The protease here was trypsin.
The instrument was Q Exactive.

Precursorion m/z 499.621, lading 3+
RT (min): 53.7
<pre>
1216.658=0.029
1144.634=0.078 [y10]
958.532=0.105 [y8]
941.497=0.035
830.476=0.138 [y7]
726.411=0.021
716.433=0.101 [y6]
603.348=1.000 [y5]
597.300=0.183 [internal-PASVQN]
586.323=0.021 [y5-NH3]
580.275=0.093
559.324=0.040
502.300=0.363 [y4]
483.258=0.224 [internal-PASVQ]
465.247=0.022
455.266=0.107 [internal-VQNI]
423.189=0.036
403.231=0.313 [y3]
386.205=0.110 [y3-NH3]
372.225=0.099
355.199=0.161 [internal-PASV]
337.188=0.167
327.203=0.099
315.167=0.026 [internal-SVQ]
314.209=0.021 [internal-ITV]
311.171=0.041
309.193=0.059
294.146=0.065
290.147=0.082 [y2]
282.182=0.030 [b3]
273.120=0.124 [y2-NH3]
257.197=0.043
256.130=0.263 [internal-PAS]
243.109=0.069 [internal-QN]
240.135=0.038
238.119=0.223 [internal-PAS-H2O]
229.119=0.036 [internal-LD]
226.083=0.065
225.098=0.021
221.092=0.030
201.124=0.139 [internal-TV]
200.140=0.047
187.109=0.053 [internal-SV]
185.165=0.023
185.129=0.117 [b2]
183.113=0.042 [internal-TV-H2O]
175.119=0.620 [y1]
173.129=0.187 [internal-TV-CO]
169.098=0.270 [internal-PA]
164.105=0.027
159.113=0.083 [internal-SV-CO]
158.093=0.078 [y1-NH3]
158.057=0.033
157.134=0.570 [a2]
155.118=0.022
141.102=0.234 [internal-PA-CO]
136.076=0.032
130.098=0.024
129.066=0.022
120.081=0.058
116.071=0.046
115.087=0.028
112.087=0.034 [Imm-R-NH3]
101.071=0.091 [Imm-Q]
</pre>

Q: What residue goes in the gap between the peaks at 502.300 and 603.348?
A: A residue mass of 101.048, that of threonine (T), matches the observed gap of 101.048.

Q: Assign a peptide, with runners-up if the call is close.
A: ALPASVQNITVLDR (0.99)

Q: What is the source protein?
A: Pyruvate:ferredoxin (Flavodoxin) oxidoreductase (HMPREF9195_00206, A0AA87NRN2, Treponema medium), residues 317 to 330.

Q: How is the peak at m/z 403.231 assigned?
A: The ion y3 gives the peak at m/z 403.231; it corresponds to the last 3 residues (LDR), charge 1+.

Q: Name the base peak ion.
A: m/z 603.348 = y5; the last 5 residues (TVLDR), charge 1+.

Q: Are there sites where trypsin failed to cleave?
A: No missed sites.